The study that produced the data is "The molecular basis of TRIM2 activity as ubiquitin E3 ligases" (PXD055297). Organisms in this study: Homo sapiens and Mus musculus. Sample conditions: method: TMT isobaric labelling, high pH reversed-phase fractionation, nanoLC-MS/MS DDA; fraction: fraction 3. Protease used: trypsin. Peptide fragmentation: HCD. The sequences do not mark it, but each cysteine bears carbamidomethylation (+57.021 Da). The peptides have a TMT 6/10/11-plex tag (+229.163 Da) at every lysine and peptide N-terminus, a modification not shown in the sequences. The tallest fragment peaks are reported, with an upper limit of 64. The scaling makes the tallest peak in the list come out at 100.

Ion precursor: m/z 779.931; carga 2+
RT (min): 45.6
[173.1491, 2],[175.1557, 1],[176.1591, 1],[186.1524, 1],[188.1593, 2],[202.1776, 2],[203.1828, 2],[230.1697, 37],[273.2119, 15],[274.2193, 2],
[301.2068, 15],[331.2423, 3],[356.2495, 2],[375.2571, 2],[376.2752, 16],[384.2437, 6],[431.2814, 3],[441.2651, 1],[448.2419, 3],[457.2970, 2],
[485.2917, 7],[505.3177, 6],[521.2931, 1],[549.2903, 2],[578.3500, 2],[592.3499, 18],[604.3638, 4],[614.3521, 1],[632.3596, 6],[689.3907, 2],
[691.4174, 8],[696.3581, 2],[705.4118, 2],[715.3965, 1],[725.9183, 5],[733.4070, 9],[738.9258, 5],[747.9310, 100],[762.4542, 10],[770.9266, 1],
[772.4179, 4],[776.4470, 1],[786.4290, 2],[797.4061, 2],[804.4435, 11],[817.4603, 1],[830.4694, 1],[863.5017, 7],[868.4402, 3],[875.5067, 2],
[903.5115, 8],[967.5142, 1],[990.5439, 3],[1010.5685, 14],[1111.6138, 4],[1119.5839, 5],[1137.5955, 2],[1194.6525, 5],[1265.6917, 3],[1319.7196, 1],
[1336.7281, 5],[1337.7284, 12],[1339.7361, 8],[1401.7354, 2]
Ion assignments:
y1	376.28
y2	505.32
y3	592.35
y4	691.42
y5	762.45
y6	863.50
y7	1010.57
y8	1111.61
b1	301.21
b2	448.24
b3	549.29
b4	696.36
b5	797.41
b6	868.44
b7	967.51
y9-CH4SO	1194.65
b2-CH4SO	384.24
b3-CH4SO	485.29
b4-CH4SO	632.36
b5-CH4SO	733.41
b6-CH4SO	804.44
b7-CH4SO	903.51
b8-CH4SO	990.54
b9-CH4SO	1119.58
a1	273.21
a3	521.29
precursor-CH4SO++	747.93
precursor-H2O++	770.93
whole tag	230.17
Sequences that fit: {"AM[Oxidation]TFTAVSEK": "99%"}
Elemental formula: C63[13C]8H117N13[15N]2O21S
Cleavages seen: 9 of 9
Neutral mass: 1557.847 Da
Cleavage: one end was not made by the enzyme
Residues the ladder does not order: none